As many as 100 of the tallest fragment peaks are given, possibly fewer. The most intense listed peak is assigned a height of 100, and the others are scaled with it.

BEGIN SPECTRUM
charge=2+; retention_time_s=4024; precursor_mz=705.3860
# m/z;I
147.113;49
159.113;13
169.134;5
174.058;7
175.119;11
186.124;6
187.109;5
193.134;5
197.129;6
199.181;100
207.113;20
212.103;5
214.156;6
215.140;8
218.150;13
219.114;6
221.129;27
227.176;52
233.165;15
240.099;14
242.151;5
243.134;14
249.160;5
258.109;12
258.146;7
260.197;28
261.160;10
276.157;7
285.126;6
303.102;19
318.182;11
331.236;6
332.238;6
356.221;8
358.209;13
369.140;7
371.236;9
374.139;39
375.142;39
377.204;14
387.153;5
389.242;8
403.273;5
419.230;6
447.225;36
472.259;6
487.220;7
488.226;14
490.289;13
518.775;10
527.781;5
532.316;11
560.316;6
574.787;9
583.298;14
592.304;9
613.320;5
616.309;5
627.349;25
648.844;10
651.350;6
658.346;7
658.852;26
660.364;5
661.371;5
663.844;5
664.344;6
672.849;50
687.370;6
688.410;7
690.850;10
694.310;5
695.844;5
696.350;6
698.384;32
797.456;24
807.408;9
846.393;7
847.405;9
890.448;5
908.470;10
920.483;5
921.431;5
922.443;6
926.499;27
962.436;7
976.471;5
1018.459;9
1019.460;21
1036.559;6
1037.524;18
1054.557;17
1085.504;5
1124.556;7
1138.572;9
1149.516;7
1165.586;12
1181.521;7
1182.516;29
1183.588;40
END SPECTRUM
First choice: LLEQEVAHLTEK
P(correct): 99%
Molecular formula: C62H104N16O21; Theoretical neutral mass: 1408.7562 Da; Backbone bonds with an ion: 11 of 11; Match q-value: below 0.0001; Protein's organism: Bombyx mori; Neutral mass: 1408.757 Da
Peak labels: {"y1": 147.113, "a2": 199.181, "b2": 227.176, "y2-18": 258.146, "y2": 276.157, "b3": 356.221, "internal EQE-18": 369.140, "y3": 377.204, "internal EQE": 387.153, "y4": 490.289, "y9-18^2": 518.775, "y9^2": 527.781, "y10-18^2": 583.298, "y10^2": 592.304, "b5": 613.320, "y5": 627.349, "y11^2": 648.844, "y6": 698.384, "y7": 797.456, "b8": 920.483, "y8": 926.499, "y9-17": 1037.524, "y9": 1054.557, "y10-18": 1165.586, "y10": 1183.588}

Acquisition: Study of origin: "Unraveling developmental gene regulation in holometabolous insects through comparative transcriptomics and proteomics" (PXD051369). Source species: Bombyx mori. Sample conditions: material: whole animal; time: pupa, day 3 post-pupation; stage: pupa. The proteins underwent trypsin digestion. MS2 spectra: HCD, acquired on Orbitrap Exploris 480.